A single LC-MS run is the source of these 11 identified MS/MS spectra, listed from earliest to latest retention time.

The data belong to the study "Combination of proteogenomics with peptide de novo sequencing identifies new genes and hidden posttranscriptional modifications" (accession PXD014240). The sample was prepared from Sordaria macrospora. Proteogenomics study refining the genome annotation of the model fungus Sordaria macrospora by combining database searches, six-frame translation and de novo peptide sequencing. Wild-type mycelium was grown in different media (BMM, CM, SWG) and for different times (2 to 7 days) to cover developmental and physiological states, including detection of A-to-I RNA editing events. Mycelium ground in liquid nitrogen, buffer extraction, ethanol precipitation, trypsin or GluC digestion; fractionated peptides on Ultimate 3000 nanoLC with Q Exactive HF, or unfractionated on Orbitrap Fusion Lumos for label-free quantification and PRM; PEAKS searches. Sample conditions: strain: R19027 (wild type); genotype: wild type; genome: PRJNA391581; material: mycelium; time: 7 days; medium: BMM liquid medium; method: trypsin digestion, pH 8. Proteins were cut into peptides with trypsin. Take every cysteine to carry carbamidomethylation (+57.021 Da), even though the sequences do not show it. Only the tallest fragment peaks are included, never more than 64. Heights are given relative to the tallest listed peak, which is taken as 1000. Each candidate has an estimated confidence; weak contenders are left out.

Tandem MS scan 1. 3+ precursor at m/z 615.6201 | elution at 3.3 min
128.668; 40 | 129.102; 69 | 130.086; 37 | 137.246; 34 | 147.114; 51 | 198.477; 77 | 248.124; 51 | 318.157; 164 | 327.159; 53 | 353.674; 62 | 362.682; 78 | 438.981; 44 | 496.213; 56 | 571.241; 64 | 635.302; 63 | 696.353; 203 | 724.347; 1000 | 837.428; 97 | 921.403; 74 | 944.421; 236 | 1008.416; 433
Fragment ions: y1-18 = 129.102 | y1-17 = 130.086 | y1 = 147.114 | b4^2 = 248.124 | b6-18^2 = 318.157 | b6^2 = 327.159 | b7-18^2 = 353.674 | b7^2 = 362.682 | b6-18 = 635.302 | a7 = 696.353 | b7 = 724.347 | b8 = 837.428 | y7 = 921.403 | y8-64 = 944.421 | y8 = 1008.416
Peptide: RHSNASAISNNM[Oxidation]DHFK
Match probability: 90%
Lower-ranked matches: nothing close
Modified residues: oxidation on M12
Observed mass: 1843.838 Da

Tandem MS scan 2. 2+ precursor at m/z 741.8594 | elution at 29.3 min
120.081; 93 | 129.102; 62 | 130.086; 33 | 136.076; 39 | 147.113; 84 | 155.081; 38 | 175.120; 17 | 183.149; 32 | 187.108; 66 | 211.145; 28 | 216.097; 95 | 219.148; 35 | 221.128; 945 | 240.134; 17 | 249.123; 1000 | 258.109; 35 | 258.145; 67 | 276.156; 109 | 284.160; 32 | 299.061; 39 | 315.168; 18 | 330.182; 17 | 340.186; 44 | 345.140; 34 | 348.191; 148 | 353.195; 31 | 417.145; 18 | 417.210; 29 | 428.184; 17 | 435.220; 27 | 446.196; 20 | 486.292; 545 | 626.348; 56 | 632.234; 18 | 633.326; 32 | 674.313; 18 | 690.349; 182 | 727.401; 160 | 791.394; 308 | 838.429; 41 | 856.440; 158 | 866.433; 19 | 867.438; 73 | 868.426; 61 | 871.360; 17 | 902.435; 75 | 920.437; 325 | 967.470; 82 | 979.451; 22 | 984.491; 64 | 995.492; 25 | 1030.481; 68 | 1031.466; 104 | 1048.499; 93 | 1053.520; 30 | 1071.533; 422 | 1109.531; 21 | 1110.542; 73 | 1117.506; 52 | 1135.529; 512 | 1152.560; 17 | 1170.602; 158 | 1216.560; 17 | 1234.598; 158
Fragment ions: Imm-F = 120.081 | y1-18 = 129.102 | y1-17 = 130.086 | y1 = 147.113 | internal PI-28 = 183.149 | internal VS = 187.108 | internal PI = 211.145 | internal SQ = 216.097 | a2 = 221.128 | b2 = 249.123 | internal QE = 258.109 | y2-18 = 258.145 | y2 = 276.156 | internal VSQ = 315.168 | b3-18 = 330.182 | internal PIE = 340.186 | internal SQE = 345.140 | b3 = 348.191 | b4-18 = 417.210 | b4 = 435.220 | y4 = 486.292 | y6-64 = 626.348 | y5 = 633.326 | b6-18 = 674.313 | y6 = 690.349 | y7-64 = 727.401 | y7 = 791.394 | y8-64 = 856.440 | y8-18 = 902.435 | y8 = 920.437 | y9-18 = 1030.481 | y9-17 = 1031.466 | y9 = 1048.499 | y10-64 = 1071.533 | y10 = 1135.529 | y11-64 = 1170.602 | y11 = 1234.598
Peptide: TFVSQETGM[Oxidation]PIEK
Match probability: 99%
Lower-ranked matches: nothing close
Modified residues: oxidation on M9
Observed mass: 1481.704 Da

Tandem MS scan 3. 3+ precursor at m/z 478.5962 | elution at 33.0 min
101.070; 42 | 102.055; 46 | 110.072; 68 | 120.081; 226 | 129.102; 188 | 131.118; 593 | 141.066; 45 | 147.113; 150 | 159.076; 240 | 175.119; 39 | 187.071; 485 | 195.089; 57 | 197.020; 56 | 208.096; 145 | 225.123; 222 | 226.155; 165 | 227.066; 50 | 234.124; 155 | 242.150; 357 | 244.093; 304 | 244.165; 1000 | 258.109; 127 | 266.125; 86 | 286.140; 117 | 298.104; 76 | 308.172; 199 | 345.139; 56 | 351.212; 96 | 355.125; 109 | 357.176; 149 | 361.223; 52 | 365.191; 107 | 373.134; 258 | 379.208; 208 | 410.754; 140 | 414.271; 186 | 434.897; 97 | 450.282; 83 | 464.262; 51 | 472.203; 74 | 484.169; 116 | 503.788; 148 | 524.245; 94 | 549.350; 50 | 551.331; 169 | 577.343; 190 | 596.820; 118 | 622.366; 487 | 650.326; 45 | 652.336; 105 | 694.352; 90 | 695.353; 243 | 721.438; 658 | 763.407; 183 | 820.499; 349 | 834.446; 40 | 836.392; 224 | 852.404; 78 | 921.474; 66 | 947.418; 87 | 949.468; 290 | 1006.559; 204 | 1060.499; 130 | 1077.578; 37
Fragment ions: Imm-Q = 101.070 | Imm-E = 102.055 | Imm-H = 110.072 | y1-18 = 129.102 | y1 = 147.113 | internal DA-28 = 159.076 | internal DA = 187.071 | internal HG = 195.089 | b2-17 = 225.123 | y2-18 = 226.155 | b2 = 242.150 | internal QD = 244.093 | y2 = 244.165 | internal AGE = 258.109 | internal AHG = 266.125 | internal GEV = 286.140 | internal VAH = 308.172 | b3 = 357.176 | y7^2 = 361.223 | internal VAHG = 365.191 | internal DAGE = 373.134 | internal AHGI = 379.208 | y8^2 = 410.754 | y4 = 414.271 | y10^2 = 503.788 | y5 = 551.331 | y12^2 = 596.820 | y6 = 622.366 | y13-17^2 = 652.336 | y7 = 721.438 | y8 = 820.499 | y10 = 1006.559 | b11-17 = 1060.499
Peptide: LQDAGEVVAHGIPK
Match probability: 99%
Lower-ranked matches: nothing close
Modified residues: none
Observed mass: 1432.767 Da

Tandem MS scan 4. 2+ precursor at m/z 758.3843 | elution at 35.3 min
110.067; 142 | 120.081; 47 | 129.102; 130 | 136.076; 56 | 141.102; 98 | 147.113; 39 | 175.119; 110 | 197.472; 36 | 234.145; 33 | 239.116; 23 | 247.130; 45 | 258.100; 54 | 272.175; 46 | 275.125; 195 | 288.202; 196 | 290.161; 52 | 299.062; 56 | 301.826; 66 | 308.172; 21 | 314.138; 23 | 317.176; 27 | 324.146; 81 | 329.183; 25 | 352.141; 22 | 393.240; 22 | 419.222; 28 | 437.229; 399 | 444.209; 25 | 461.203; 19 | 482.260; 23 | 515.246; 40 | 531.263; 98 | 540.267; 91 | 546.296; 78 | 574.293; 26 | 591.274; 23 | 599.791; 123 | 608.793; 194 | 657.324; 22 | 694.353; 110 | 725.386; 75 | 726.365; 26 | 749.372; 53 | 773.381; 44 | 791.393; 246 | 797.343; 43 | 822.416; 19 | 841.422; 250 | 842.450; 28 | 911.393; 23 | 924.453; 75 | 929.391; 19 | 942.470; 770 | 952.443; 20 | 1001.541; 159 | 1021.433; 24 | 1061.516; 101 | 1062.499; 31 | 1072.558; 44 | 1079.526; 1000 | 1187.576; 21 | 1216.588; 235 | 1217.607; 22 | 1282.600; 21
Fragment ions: Imm-F = 120.081 | y1-18 = 129.102 | y1 = 147.113 | y2 = 234.145 | y3-18 = 317.176 | b3 = 329.183 | b4 = 444.209 | y4 = 482.260 | b5 = 515.246 | y6 = 694.353 | b7 = 725.386 | prec-18^2 = 749.372 | y7-18 = 773.381 | y7 = 791.393 | y9 = 1001.541 | y10 = 1072.558 | y11 = 1187.576
Peptide: KAEDAPLPPDFTSK
Match probability: 90%
Lower-ranked matches: nothing close
Modified residues: none
Observed mass: 1514.754 Da

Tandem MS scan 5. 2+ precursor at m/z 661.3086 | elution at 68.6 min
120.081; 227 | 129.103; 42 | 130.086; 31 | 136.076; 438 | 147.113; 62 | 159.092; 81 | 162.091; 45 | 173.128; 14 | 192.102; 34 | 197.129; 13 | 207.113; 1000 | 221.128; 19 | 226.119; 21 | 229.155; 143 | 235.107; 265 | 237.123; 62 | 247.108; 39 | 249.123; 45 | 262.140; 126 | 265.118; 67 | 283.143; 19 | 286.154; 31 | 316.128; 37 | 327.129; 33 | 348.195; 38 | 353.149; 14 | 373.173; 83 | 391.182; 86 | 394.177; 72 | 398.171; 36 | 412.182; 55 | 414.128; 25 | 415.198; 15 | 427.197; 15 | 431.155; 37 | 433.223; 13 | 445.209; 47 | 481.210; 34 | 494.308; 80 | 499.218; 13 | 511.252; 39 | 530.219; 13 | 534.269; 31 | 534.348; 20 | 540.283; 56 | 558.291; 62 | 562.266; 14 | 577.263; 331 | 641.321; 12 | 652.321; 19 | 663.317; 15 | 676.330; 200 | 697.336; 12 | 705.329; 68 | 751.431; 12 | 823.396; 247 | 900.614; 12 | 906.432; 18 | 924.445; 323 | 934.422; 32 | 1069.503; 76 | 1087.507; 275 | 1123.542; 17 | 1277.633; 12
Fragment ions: Imm-F = 120.081 | y1-18 = 129.103 | y1-17 = 130.086 | Imm-Y = 136.076 | y1 = 147.113 | Imm-W = 159.092 | a2 = 207.113 | internal TF-28 = 221.128 | b2 = 235.107 | internal YT-28 = 237.123 | internal YT-18 = 247.108 | internal TF = 249.123 | y2 = 262.140 | internal YT = 265.118 | internal VW = 286.154 | internal WE = 316.128 | y3-18 = 373.173 | y3 = 391.182 | b3 = 398.171 | internal VWE = 415.198 | internal WED = 431.155 | internal FVW = 433.223 | b4-18 = 481.210 | b4 = 499.218 | internal YTFV = 511.252 | internal TFVW = 534.269 | internal FVWE = 562.266 | y4 = 577.263 | y5 = 676.330 | y6 = 823.396 | y7-18 = 906.432 | y7 = 924.445 | y8-18 = 1069.503 | y8 = 1087.507
Peptide: SFYTFVWEDK
Match probability: 99%
Lower-ranked matches: nothing close
Modified residues: none
Observed mass: 1320.603 Da

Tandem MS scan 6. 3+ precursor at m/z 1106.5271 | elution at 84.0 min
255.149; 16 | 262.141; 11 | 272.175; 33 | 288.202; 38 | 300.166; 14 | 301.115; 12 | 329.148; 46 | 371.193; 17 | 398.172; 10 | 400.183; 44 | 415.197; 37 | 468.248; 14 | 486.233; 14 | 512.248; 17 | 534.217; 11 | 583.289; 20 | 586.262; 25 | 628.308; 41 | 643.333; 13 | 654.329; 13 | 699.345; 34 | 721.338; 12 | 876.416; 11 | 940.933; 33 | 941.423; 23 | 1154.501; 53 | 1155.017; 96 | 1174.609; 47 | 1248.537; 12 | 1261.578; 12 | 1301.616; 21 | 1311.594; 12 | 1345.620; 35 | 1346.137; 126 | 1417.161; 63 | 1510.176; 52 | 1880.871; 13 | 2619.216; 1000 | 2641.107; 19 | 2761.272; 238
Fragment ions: a2 = 272.175 | y2 = 288.202 | b2 = 300.166 | internal LDAA = 371.193 | b3 = 415.197 | b4 = 486.233 | b6 = 628.308 | y5 = 643.333 | b7 = 699.345 | y14^2 = 876.416 | y15^2 = 940.933 | y20^2 = 1154.501 | y9 = 1174.609 | y22^2 = 1261.578 | y23-17^2 = 1301.616 | y24^2 = 1345.620 | y15 = 1880.871 | y23 = 2619.216 | y25 = 2761.272
Peptide: WLDAAAAPLTPGSADEGEEFDFERVPEEIR
Match probability: 90%
Lower-ranked matches: nothing close
Modified residues: none
Observed mass: 3316.559 Da

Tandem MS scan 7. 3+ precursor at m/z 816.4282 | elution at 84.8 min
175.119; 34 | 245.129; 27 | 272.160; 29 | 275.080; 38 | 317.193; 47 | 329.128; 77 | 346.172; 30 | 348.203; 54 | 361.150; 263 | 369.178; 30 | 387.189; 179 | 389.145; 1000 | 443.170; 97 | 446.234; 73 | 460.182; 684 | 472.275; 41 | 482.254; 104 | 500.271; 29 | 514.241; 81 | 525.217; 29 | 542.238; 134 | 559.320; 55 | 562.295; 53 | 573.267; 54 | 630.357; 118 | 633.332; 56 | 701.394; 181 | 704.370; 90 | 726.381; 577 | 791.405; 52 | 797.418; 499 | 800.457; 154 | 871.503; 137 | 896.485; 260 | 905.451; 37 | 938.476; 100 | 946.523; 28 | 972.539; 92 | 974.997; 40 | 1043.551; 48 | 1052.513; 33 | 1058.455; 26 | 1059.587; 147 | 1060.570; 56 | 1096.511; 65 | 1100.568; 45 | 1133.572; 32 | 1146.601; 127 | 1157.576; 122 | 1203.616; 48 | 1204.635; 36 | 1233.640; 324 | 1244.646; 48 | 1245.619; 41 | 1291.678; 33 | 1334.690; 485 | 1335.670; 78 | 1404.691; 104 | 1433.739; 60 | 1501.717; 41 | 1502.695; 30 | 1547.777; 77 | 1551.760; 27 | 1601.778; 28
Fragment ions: b3 = 272.160 | internal PFT = 346.172 | internal PIH = 348.203 | b4-18 = 369.178 | b4 = 387.189 | a5 = 472.275 | y4 = 482.254 | b5 = 500.271 | internal PIHVD = 562.295 | internal PIHVDA = 633.332 | y6 = 726.381 | y7 = 797.418 | y8 = 896.485 | b9 = 946.523 | y9 = 1043.551 | y10 = 1100.568 | y11 = 1157.576 | b12 = 1203.616 | y12 = 1244.646 | b15 = 1404.691 | y15 = 1501.717 | b16 = 1551.760
Peptide: TGIDIPIHVDAASGGFVAPFTYAK
Match probability: 99%
Lower-ranked matches: nothing close
Modified residues: none
Observed mass: 2446.263 Da

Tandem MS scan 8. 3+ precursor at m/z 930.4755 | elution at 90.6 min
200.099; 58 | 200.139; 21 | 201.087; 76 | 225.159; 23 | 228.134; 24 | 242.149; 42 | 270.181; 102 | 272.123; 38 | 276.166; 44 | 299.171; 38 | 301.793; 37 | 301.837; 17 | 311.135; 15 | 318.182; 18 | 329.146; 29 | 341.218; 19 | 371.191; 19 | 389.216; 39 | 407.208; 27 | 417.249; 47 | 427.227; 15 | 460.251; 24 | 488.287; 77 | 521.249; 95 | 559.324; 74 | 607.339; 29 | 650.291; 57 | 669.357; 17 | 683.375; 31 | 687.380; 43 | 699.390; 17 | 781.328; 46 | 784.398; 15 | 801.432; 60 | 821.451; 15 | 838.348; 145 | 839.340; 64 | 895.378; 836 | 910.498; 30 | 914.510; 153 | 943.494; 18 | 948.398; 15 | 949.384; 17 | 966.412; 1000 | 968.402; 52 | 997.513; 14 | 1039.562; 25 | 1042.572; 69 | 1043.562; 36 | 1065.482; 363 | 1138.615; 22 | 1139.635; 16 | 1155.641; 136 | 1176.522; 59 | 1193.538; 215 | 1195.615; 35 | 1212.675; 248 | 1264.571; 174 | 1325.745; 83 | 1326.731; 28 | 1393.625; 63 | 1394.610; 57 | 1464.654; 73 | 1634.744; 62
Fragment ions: internal NI-28 = 200.139 | internal AE = 201.087 | internal NI = 228.134 | internal IQ = 242.149 | b3 = 270.181 | internal AEA = 272.123 | y2 = 276.166 | internal QLG = 299.171 | internal EAQ-18 = 311.135 | internal VFA = 318.182 | internal EAQ = 329.146 | internal GLAE = 371.191 | internal VFAA = 389.216 | y3 = 407.208 | b4 = 417.249 | internal AQNI = 427.227 | b5 = 488.287 | y4 = 521.249 | b6 = 559.324 | y5 = 650.291 | b7 = 687.380 | y6 = 781.328 | b8-17 = 784.398 | b8 = 801.432 | y7 = 838.348 | y8 = 895.378 | b9 = 914.510 | y9-18 = 948.398 | y9-17 = 949.384 | y9 = 966.412 | b10 = 1042.572 | y10 = 1065.482 | b11-17 = 1138.615 | b11 = 1155.641 | y11-17 = 1176.522 | y11 = 1193.538 | b12 = 1212.675 | y12 = 1264.571 | b13 = 1325.745 | y13 = 1393.625 | y14 = 1464.654 | y16 = 1634.744
Peptide: AVVFAAQNIQLGLAEAQVAGGMENMTR
Match probability: 99%
Lower-ranked matches: nothing close
Modified residues: none
Observed mass: 2788.405 Da

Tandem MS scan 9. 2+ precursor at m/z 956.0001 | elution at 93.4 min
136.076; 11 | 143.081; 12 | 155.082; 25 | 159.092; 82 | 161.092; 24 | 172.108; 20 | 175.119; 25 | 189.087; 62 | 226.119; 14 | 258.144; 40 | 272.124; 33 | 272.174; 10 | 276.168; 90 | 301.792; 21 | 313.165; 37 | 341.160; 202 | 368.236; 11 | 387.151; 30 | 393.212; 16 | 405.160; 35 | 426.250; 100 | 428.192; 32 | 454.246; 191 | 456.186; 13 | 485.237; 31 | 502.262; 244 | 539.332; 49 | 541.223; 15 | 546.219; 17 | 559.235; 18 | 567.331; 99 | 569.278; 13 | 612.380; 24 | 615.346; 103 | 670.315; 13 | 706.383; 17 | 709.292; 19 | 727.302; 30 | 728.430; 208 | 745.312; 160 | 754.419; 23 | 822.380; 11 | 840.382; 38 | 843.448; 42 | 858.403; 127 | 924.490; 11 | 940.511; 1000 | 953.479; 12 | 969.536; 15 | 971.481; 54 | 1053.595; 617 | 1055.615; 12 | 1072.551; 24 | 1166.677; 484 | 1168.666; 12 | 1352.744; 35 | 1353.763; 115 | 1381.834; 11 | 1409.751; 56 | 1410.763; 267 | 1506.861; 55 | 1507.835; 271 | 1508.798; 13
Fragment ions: internal PG = 155.082 | Imm-W = 159.092 | a2 = 161.092 | y1 = 175.119 | b2 = 189.087 | b3-18 = 272.124 | y2 = 276.168 | internal PGW = 341.160 | b4-18 = 387.151 | b4 = 405.160 | internal PGWI = 454.246 | internal DPGW = 456.186 | y4-17 = 485.237 | y4 = 502.262 | b6-18 = 541.223 | b6 = 559.235 | internal PGWIL = 567.331 | y5 = 615.346 | b7-18 = 727.302 | y6 = 728.430 | b7 = 745.312 | b8-18 = 840.382 | y7 = 843.448 | b8 = 858.403 | y8 = 940.511 | b9-18 = 953.479 | b9 = 971.481 | y9 = 1053.595 | y10 = 1166.677 | y11 = 1352.744 | b13 = 1409.751
Peptide: STTDPGWILPDILPETR
Match probability: 99%
Lower-ranked matches: nothing close
Modified residues: none
Observed mass: 1909.986 Da

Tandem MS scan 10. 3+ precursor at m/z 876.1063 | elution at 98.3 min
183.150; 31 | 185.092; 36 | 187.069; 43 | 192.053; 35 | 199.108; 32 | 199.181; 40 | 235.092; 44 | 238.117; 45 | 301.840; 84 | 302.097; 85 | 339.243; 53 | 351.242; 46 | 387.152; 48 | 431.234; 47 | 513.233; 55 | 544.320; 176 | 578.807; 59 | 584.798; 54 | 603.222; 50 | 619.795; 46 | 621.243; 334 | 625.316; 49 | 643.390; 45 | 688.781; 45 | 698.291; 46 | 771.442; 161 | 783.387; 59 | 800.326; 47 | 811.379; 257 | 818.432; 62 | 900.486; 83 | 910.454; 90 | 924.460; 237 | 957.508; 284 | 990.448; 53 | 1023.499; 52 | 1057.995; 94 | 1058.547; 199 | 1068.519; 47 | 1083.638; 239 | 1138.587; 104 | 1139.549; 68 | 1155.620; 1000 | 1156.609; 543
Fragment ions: a2 = 183.150 | internal AD = 187.069 | internal PT = 199.108 | internal DAD = 302.097 | y4 = 431.234 | y5 = 544.320 | b6 = 625.316 | y6 = 643.390 | y7 = 771.442 | a8 = 783.387 | b8 = 811.379 | y8 = 900.486 | b9 = 924.460 | y9 = 957.508 | y10 = 1058.547 | y11-17 = 1138.587 | y11 = 1155.620
Peptide: LPDDLADALVDADFPTGEQVINAAR
Match probability: 90%
Lower-ranked matches: nothing close
Modified residues: none
Observed mass: 2625.297 Da

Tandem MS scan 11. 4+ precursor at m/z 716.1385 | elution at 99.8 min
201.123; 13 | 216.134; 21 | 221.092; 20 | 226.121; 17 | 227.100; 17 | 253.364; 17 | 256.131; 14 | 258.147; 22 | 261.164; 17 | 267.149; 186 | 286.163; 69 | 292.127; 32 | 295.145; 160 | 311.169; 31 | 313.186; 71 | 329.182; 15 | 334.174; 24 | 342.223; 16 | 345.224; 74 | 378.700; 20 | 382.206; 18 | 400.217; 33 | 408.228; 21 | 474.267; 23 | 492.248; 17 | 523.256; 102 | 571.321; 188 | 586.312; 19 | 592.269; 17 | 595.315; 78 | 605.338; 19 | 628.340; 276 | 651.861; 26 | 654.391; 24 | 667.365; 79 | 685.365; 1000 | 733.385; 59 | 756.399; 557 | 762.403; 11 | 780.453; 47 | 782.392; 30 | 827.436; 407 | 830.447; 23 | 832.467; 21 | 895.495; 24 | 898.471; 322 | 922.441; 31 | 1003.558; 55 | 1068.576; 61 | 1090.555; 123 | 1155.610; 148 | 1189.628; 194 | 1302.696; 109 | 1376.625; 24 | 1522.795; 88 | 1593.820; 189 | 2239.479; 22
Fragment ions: internal IS = 201.123 | internal SK = 216.134 | internal YG = 221.092 | internal PE = 227.100 | internal SPA = 256.131 | internal ISG = 258.147 | a2 = 267.149 | y5^2 = 286.163 | internal YGA = 292.127 | b2 = 295.145 | internal PSK = 313.186 | internal GAIS = 329.182 | y7-18^2 = 334.174 | y3 = 345.224 | y8^2 = 378.700 | internal PSKS = 400.217 | b3 = 408.228 | y4 = 474.267 | b4 = 523.256 | y5 = 571.321 | b11-18^2 = 586.312 | b11^2 = 595.315 | y6 = 628.340 | b12^2 = 651.861 | y7 = 685.365 | b13^2 = 733.385 | y8 = 756.399 | y9 = 827.436 | y10 = 898.471 | y12 = 1068.576 | b10 = 1090.555 | y13 = 1155.610 | b11 = 1189.628 | b12 = 1302.696 | b14 = 1522.795 | b15 = 1593.820
Peptide: FFLDPSKSPAVLYGAISGLAAAGGPEAVR
Match probability: 99%
Lower-ranked matches: nothing close
Modified residues: none
Observed mass: 2860.525 Da